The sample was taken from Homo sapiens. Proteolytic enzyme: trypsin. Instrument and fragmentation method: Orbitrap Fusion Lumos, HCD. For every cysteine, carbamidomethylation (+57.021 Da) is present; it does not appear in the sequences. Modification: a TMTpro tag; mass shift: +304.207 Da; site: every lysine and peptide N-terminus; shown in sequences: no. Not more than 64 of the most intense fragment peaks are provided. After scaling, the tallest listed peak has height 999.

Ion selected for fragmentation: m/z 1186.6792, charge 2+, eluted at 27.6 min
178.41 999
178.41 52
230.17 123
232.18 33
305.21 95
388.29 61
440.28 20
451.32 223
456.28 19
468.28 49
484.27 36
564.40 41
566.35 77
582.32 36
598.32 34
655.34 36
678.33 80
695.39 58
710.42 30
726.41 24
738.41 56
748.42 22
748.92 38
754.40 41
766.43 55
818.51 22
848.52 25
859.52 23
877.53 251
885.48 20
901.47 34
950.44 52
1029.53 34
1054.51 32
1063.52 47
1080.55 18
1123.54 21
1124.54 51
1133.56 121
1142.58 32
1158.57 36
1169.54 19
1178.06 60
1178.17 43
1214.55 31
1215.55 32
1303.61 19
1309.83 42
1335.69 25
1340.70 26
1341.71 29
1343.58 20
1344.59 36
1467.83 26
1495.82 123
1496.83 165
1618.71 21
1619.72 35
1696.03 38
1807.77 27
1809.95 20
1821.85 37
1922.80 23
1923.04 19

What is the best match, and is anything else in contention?
1. EEDSANLKPSELK (prob. 99%)

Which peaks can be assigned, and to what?
intact tag: 305.21
y1+: 451.32
y2+: 564.40
b3+: 678.33
b8++: 748.42
b8++ M+1: 748.92
y5-H2O+: 859.52
y5+: 877.53
b6+: 950.44
b7+: 1063.52
precursor-NH3++: 1178.17
y6+: 1309.83
a8+: 1467.83
b8+: 1495.82
b8+ M+1: 1496.83

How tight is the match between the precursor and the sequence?
Theory gives m/z 1186.6781; the error is then +0.9 ppm.

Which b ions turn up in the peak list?
b3, b6, b7 and b8.

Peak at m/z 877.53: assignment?
m/z 877.53 is identified as y5+, representing the last 5 residues (PSELK), charge 1+.